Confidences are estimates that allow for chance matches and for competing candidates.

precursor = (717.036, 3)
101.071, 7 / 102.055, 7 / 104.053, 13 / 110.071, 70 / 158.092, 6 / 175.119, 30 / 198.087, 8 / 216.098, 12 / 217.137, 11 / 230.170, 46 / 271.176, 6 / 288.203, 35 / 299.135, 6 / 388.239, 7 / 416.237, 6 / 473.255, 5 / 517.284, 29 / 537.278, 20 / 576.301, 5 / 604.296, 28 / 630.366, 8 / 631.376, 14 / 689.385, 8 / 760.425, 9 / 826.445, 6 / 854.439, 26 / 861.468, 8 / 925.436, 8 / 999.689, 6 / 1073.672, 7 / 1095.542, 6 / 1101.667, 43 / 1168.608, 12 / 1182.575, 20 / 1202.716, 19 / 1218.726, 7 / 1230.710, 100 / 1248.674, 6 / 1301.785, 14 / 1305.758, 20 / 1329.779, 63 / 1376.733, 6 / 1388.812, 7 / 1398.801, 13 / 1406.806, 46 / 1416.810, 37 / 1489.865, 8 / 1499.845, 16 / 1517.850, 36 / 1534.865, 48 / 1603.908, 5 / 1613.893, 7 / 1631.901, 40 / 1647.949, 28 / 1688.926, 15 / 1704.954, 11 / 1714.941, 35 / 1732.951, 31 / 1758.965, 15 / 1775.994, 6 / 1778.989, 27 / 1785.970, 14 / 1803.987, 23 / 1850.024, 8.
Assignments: 104.053 is imm(M), 110.071 is imm(H), 158.092 is y1-17, 175.119 is y1, 230.170 is intact tag, 388.239 is a2, 416.237 is b2, 473.255 is b3, 537.278 is y5, 576.301 is a4, 604.296 is b4, 826.445 is a6, 854.439 is b6, 925.436 is y9, 1095.542 is y11, 1182.575 is y12
Shortlist: {"[+229.1629]-ADGMLHISGLSSVDAGAYR": "99%"}
Formula: C89[13C]4H150N25[15N]O30S
Monoisotopic mass: 2148.0836 Da
Intensity explained: 24%
Backbone bonds with an ion: 9 of 18
Neutral mass: 2148.086 Da
Order not fixed by the main ion series: A1-D2, L5-H6, G9-L10, S11-D14, A15-Y18

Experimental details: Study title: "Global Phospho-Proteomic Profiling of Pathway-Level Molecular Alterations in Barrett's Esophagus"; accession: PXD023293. Sampled organism(s): Homo sapiens. Sample details: material: esophageal biopsy; multiplexed: Barrett's esophagus, paired adjacent normal and non-Barrett's control biopsies. The digest was prepared with trypsin. MS instrument: Q Exactive HF-X. Charge deconvolution was applied to those fragments whose charge was readable.